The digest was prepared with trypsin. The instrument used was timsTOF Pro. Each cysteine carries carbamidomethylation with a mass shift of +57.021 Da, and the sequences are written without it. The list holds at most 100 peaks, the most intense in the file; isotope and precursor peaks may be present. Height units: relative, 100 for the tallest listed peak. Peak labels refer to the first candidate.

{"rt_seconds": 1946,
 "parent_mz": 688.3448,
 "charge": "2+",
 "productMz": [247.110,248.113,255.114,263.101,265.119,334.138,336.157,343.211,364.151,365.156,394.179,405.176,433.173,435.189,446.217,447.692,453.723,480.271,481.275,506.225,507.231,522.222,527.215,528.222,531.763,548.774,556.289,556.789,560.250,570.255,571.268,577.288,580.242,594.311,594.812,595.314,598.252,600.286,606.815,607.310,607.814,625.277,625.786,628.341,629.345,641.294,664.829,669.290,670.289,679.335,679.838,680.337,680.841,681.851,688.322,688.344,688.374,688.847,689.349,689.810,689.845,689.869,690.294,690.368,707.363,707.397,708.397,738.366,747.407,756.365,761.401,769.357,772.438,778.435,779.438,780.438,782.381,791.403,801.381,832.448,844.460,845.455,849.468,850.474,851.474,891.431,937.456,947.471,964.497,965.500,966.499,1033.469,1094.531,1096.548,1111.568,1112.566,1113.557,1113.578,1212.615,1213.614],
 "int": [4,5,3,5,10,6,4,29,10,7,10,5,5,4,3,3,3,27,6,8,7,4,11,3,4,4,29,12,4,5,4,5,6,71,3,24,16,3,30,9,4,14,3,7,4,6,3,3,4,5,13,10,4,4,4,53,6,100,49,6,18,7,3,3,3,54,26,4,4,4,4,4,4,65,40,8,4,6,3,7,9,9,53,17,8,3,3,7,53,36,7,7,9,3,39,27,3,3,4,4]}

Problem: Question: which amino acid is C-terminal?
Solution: Residue: arginine (R).

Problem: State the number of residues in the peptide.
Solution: Residue count: 12.

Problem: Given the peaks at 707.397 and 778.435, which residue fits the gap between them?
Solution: They sit 71.038 apart, and that matches alanine (A) (residue mass 71.037).

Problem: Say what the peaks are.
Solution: y3 = 343.211, y4 = 480.271, y5 = 594.311, y6 = 707.397, y7 = 778.435, y8 = 849.468, y9 = 964.497, y10 = 1111.568, y10++ = 556.289, y11 = 1212.615, y11++ = 606.815, b2 = 265.119, b4 = 527.215, b5 = 598.252, b6 = 669.290, b7 = 782.381, b9 = 1033.469, y5-NH3 = 577.288, y7-NH3 = 761.401, y8-NH3 = 832.448, y9-NH3 = 947.471, y10-NH3 = 1094.531, b2-H2O = 247.110, b3-H2O = 394.179, b5-H2O = 580.242, a5 = 570.255, a6 = 641.294, p-H2O++ = 679.335, p-NH3++ = 679.838, p++ = 688.344, int. FD = 263.101, int. TFD = 364.151, int. FDAA = 405.176, int. TFDA = 435.189, y4 isotope = 481.275, b4 isotope = 528.222, y10++ isotope = 556.789, y5 isotope = 595.314, p-NH3++ isotope = 680.337, p-NH3++ 2nd isotope = 680.841, y6 isotope = 708.397, y7 isotope = 779.438, y7 2nd isotope = 780.438, y8 isotope = 850.474, y8 2nd isotope = 851.474, y9 isotope = 965.500, y9 2nd isotope = 966.499, y10 isotope = 1112.566, y10 2nd isotope = 1113.578, y11 isotope = 1213.614

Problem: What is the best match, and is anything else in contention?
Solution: YTFDAAINHPAR
Estimated confidence: 99%